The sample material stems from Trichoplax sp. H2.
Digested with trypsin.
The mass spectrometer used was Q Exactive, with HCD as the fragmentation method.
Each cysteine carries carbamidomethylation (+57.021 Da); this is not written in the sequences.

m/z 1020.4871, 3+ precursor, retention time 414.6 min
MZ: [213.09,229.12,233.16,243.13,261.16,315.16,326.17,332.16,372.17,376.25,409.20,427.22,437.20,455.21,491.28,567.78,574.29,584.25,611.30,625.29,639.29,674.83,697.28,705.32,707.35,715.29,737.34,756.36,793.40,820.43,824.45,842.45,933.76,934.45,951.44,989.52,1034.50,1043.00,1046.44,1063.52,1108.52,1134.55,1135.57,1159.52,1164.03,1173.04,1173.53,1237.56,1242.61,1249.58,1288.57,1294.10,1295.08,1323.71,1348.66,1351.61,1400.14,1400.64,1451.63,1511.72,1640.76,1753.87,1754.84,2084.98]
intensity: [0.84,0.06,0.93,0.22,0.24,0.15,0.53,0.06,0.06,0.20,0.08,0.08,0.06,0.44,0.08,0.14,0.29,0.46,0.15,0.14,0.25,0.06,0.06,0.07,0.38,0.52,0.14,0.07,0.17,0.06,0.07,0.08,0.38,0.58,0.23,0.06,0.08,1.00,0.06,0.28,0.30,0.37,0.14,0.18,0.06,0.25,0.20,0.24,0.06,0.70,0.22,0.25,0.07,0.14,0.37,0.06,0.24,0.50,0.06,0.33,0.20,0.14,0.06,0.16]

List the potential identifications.
FIPDLEEMPSFLEYVDAENLSEDTKK - very high

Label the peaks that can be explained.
{"213.09": "int PD", "229.12": "int DL", "233.16": "a2+", "243.13": "int LE", "261.16": "b2+", "315.16": "int NLS", "326.17": "int IPD", "332.16": "int PSF", "372.17": "int LEE", "376.25": "y3+", "455.21": "int PDLE", "491.28": "y4+", "567.78": "y10++", "574.29": "int PSFLE", "584.25": "int PDLEE", "625.29": "y11++", "674.83": "y12++", "707.35": "y6+", "715.29": "int PDLEEM", "737.34": "int PSFLEY", "756.36": "y13++", "820.43": "y7+", "933.76": "y24+++", "1034.50": "y18-NH3++", "1043.00": "y18++", "1063.52": "y9+", "1108.52": "y19++", "1134.55": "y10+", "1159.52": "b10+", "1164.03": "y20-H2O++", "1173.04": "y20++", "1237.56": "y21++", "1249.58": "y11+", "1288.57": "b11-H2O+", "1294.10": "y22++", "1348.66": "y12+", "1351.61": "y23++", "1400.14": "y24++", "1400.64": "y24++ isotope", "1511.72": "y13+", "1640.76": "y14+", "1753.87": "y15+", "2084.98": "y18+"}